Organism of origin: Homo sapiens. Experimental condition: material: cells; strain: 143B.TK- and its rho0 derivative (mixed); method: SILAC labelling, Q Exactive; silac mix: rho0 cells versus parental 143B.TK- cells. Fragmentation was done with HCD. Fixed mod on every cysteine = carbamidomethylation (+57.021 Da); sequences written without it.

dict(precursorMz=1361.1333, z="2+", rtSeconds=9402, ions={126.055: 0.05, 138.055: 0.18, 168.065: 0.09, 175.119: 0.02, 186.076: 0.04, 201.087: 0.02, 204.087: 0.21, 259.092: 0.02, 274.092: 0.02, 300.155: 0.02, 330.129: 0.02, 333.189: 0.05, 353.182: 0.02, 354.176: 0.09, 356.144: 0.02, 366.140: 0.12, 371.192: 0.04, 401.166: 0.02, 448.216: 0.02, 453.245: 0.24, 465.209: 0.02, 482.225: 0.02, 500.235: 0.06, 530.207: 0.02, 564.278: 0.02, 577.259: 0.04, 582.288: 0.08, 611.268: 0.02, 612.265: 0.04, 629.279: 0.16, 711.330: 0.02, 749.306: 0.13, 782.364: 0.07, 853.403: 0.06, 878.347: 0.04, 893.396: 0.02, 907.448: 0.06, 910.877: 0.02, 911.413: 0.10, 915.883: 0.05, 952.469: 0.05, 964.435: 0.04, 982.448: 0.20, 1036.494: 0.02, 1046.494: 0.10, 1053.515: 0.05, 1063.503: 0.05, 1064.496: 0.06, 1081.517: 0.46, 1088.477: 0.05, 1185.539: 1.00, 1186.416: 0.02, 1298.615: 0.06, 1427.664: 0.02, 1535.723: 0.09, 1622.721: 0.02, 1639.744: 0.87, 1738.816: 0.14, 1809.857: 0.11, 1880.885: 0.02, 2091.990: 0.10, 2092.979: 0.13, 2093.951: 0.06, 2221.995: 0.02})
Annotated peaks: 175.119 -> y1; 333.189 -> y3; 448.216 -> y4; 577.259 -> y5; 749.306 -> y7; 878.347 -> y8; 1088.477 -> y10; 1185.539 -> y11; 1298.615 -> y12; 1427.664 -> y13; 1639.744 -> y15; 1738.816 -> y16; 1809.857 -> y17; 1880.885 -> y18; 2091.990 -> y20; 1046.494 -> y20²⁺; 300.155 -> b3; 371.192 -> b4; 500.235 -> b5; 629.279 -> b6; 911.413 -> b9; 982.448 -> b10; 1081.517 -> b11; 1535.723 -> b15; 1622.721 -> y15-NH3; 353.182 -> b4-H2O; 482.225 -> b5-H2O; 611.268 -> b6-H2O; 893.396 -> b9-H2O; 964.435 -> b10-H2O; 1063.503 -> b11-H2O; 1064.496 -> b11-NH3; 1053.515 -> a11; 201.087 -> internal AE; 259.092 -> internal EE; 330.129 -> internal AEE; 354.176 -> internal PNAA; 356.144 -> internal EEP; 401.166 -> internal AAEE; 453.245 -> internal PNAAV; 2092.979 -> y20 13C
Sequence: EVAAEEPNAAVPDEIPPLEGDEDASR at M+1
Certainty: 0.90
Formula: C114H178N30O47 | Calculated monoisotopic mass: 2719.2461 Da | From protein: Heat shock protein HSP 90-beta (HSP90AB1, P08238) | Organism: Homo sapiens | Measured neutral mass: 2720.252 Da (M+1 peak) | Order taken from the database: E1-A3, P7-N8, P12-D13, P17-L18, G20-D21, A24-S25